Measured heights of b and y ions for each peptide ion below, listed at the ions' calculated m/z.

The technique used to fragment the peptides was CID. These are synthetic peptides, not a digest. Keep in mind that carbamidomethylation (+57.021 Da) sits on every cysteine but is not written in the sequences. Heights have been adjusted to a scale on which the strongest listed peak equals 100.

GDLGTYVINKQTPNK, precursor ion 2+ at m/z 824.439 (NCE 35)
261.156;3 y2
358.208;12 y3
459.256;6 y4
471.772;100 y8²⁺
587.315;5 y5
602.838;9 y10²⁺
607.272;5 b6
645.838;3 b12²⁺
653.362;5 y11²⁺
681.872;5 y12²⁺
694.364;8 b13²⁺
706.341;3 b7
715.410;9 y6
738.414;59 y13²⁺
751.386;30 b14²⁺
795.928;9 y14²⁺
829.453;3 y7
933.468;2 b9
942.537;21 y8
1041.605;15 y9
1061.563;3 b10
1189.621;5 b11
1204.668;11 y10
1290.669;17 b12
1387.722;2 b13
1501.765;5 b14

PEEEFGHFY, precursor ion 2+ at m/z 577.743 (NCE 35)
182.081;10 y1
227.103;25 b2
329.150;27 y2
335.653;1 y5²⁺
356.145;14 b3
400.174;27 y6²⁺
413.672;100 b7²⁺
464.695;7 y7²⁺
466.208;7 y3
485.188;15 b4
487.206;58 b8²⁺
523.230;16 y4
529.217;1 y8²⁺
632.256;8 b5
670.298;22 y5
689.278;3 b6
799.341;15 y6
826.337;56 b7
928.384;45 y7
973.405;11 b8
1057.426;12 y8

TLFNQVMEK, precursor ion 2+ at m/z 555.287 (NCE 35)
215.139;19 b2
276.155;4 y2
317.665;3 y5²⁺
362.207;4 b3
407.196;10 y3
448.221;26 y7²⁺
476.250;2 b4
504.763;4 y8²⁺
506.264;6 y4
604.309;3 b5
634.323;5 y5
703.377;4 b6
748.366;21 y6
834.418;2 b7
895.434;100 y7
963.460;3 b8

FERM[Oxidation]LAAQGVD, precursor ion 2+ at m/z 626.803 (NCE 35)
233.113;2 y2
277.118;2 b2
290.135;4 y3
418.193;10 y4
433.219;4 b3
482.239;12 b8²⁺
488.748;2 y9²⁺
489.230;13 y5
510.750;32 b9²⁺
553.269;3 y10²⁺
560.267;100 y6
580.255;4 b4
673.352;2 y7
693.339;12 b5
764.376;26 b6
820.387;2 y8
835.413;25 b7
963.472;28 b8
976.488;3 y9
1020.493;7 b9

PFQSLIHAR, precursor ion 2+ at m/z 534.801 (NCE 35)
175.119;6 y1
245.128;29 b2
246.156;15 y2
373.187;45 b3
383.215;47 y3
412.741;15 y7²⁺
447.745;2 b8²⁺
460.219;13 b4
486.275;46 y8²⁺
496.299;68 y4
573.303;20 b5
609.383;22 y5
686.387;16 b6
696.415;78 y6
823.446;13 b7
824.474;100 y7
894.483;9 b8
971.542;10 y8

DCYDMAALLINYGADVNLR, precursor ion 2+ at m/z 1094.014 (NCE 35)
402.246;16 y3
439.128;3 b3
501.314;17 y4
554.155;3 b4
616.341;19 y5
624.341;2 y11²⁺
685.196;4 b5
687.378;13 y6
716.401;2 y13²⁺
744.400;58 y7
756.233;6 b6
817.440;2 y15²⁺
827.270;22 b7
874.954;2 y16²⁺
907.463;31 y8
940.354;44 b8
956.485;3 y17²⁺
1021.506;100 y9
1036.501;9 y18²⁺
1053.438;74 b9
1134.590;70 y10
1166.522;43 b10
1247.674;60 y11
1280.565;11 b11
1360.758;23 y12
1431.795;14 y13
1443.628;31 b12
1500.650;5 b13
1502.833;8 y14
1571.687;10 b14
1633.873;2 y15
1686.714;6 b15
1785.782;14 b16
1899.825;4 b17

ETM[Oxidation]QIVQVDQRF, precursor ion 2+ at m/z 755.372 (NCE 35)
322.187;12 y2
378.133;5 b3
450.246;34 y3
502.780;3 y8²⁺
506.192;4 b4
565.273;72 y4
566.809;17 y9²⁺
619.276;23 b5
640.327;24 y10²⁺
664.341;69 y5
672.832;27 b11²⁺
690.851;17 y11²⁺
718.344;35 b6
792.400;100 y6
846.403;15 b7
891.468;94 y7
945.471;35 b8
1004.552;13 y8
1060.498;15 b9
1132.611;8 y9
1188.557;6 b10

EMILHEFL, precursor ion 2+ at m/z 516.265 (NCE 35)
261.090;11 b2
273.140;2 y4²⁺
279.170;15 y2
329.682;6 y5²⁺
374.174;6 b3
377.184;6 b6²⁺
386.224;85 y6²⁺
408.213;8 y3
450.718;100 b7²⁺
451.744;42 y7²⁺
487.258;5 b4
545.272;27 y4
624.317;3 b5
658.356;24 y5
753.360;5 b6
771.440;18 y6
900.428;27 b7
902.480;20 y7

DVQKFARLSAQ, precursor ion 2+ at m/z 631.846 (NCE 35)
215.103;8 b2
218.114;4 y2
305.146;2 y3
343.161;15 b3
345.184;3 b6²⁺
418.230;4 y4
423.235;3 b7²⁺
460.769;13 y8²⁺
471.256;6 b4
479.777;2 b8²⁺
523.293;10 b9²⁺
524.799;23 y9²⁺
558.812;20 b10²⁺
574.331;61 y5
618.325;14 b5
645.368;43 y6
689.362;30 b6
792.436;100 y7
845.463;13 b7
920.531;43 y8
958.547;11 b8
1045.579;8 b9
1048.590;6 y9
1116.616;17 b10

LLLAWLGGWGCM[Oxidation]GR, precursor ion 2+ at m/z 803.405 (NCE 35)
340.259;3 b3
379.176;2 y3
411.297;6 b4
505.221;1 y9²⁺
539.206;11 y4
596.228;44 y5
597.376;36 b5
598.260;11 y10²⁺
633.779;7 y11²⁺
690.321;14 y12²⁺
710.460;41 b6
746.863;2 y13²⁺
767.481;15 b7
782.307;16 y6
824.503;8 b8
839.329;30 y7
896.350;100 y8
1009.434;40 y9
1010.582;38 b9
1067.604;9 b10
1195.514;25 y10
1227.634;3 b11
1266.551;8 y11
1374.670;3 b12
1379.635;2 y12
1431.691;2 b13

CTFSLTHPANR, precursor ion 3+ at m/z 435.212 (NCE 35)
175.119;5 y1
229.130;8 y4²⁺
262.086;13 b2
297.659;10 y5²⁺
348.183;23 y6²⁺
404.725;13 y7²⁺
409.154;10 b3
424.192;21 b7²⁺
448.241;46 y8²⁺
457.252;38 y4
472.718;3 b8²⁺
521.775;100 y9²⁺
572.299;8 y10²⁺
594.311;5 y5
695.358;3 y6
710.318;3 b6
847.377;3 b7

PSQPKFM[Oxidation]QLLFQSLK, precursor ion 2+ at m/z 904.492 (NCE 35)
475.287;18 y4
593.818;9 b10²⁺
622.356;36 y5
667.352;18 b11²⁺
685.367;9 b6
699.894;18 y11²⁺
731.382;9 b12²⁺
735.440;27 y6
748.421;100 y12²⁺
774.898;36 b13²⁺
812.450;18 y13²⁺
831.440;18 b14²⁺
832.402;18 b7
848.524;45 y7
855.966;55 y14²⁺
960.461;9 b8
976.583;18 y8
1073.545;9 b9
1123.618;27 y9
1186.629;36 b10
1270.686;36 y10
1333.697;18 b11
1461.756;18 b12
1495.834;73 y12
1661.872;9 b14